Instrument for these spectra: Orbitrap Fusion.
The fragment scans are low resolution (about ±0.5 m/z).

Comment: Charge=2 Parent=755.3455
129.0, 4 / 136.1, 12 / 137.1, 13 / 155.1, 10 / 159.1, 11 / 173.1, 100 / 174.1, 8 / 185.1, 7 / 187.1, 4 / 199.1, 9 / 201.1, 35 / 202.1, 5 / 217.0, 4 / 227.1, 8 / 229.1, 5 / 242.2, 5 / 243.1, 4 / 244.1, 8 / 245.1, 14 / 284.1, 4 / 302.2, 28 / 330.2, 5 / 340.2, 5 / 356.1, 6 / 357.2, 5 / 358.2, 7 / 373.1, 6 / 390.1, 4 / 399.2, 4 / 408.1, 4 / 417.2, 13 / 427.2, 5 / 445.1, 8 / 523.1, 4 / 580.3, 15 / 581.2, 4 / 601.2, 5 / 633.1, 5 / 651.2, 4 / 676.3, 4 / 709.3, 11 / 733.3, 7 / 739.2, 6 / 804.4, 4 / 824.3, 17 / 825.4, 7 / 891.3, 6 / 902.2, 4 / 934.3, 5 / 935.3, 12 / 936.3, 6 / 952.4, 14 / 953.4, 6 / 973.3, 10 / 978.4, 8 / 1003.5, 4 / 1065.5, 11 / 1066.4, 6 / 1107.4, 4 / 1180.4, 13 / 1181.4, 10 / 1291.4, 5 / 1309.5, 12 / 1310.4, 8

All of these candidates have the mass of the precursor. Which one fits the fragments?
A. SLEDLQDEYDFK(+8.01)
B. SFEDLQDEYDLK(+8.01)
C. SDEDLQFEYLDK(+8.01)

A, i.e. SLEDLQDEYDFK(+8.01).

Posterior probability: 99%
Explained peaks: 136.1 = imm(Y); 137.1 = y1-H2O; 155.1 = y1; 173.1 = a2; 201.1 = b2; 284.1 = y2-H2O; 302.2 = y2 or a3; 330.2 = b3; 399.2 = y3-H2O; 417.2 = y3; 427.2 = b4-H2O; 445.1 = b4; 580.3 = y4; 581.2 = y4 iso1; 709.3 = y5; 824.3 = y6; 825.4 = y6 iso1; 934.3 = y7-H2O; 935.3 = y7-NH3; 936.3 = y7-NH3 iso1; 952.4 = y7; 953.4 = y7 iso1; 1065.5 = y8; 1066.4 = y8 iso1; 1180.4 = y9; 1181.4 = y9 iso1; 1291.4 = y10-H2O; 1309.5 = y10; 1310.4 = y10 iso1